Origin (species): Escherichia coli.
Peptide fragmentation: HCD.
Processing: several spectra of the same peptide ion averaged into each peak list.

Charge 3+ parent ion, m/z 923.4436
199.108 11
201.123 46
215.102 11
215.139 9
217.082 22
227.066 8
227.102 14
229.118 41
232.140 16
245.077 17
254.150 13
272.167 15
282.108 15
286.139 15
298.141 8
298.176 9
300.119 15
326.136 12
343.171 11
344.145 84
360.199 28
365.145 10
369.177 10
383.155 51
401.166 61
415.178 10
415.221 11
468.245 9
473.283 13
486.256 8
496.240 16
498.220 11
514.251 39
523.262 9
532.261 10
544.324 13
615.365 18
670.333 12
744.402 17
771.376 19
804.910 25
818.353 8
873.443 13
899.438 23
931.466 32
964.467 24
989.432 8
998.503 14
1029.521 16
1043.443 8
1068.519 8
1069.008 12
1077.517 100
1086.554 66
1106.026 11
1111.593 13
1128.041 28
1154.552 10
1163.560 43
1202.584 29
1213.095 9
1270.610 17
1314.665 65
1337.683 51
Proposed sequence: VEDVATPEGFDRDPELVQTFYNAR
Confidence: secure, 99%
Molecular formula: C122H182N32O42; Share of listed intensity explained: 58%; Backbone bonds with an ion: 15 of 23; Residues whose order the peaks leave open: V1-E2, P7-E8, G9-D11, R12-D13, P14-E15, N22-R24
Marked peaks: y3 at 360.199 | y4 at 523.262 | y5 at 670.333 | y6 at 771.376 | y7 at 899.438 | y8 at 998.503 | y9 at 1111.593 | y11 at 1337.683 | y13(2+) at 804.910 | y16(2+) at 964.467 | y18(2+) at 1077.517 | y19(2+) at 1128.041 | y20(2+) at 1163.560 | y21(2+) at 1213.095 | y22(2+) at 1270.610 | b2 at 229.118 | b3 at 344.145 | b5 at 514.251 | y3-17 at 343.171 | y18-18(2+) at 1068.519 | y18-17(2+) at 1069.008 | y20-18(2+) at 1154.552 | b3-18 at 326.136 | b5-18 at 496.240 | a2 at 201.123 | a5 at 486.256 | int(TP) at 199.108 | int(DV) at 215.102 | int(ED-28) at 217.082 | int(ED-18) at 227.066 | int(PE) at 227.102 | int(ED) at 245.077 | int(DVA) at 286.139 | int(EDVA) at 415.178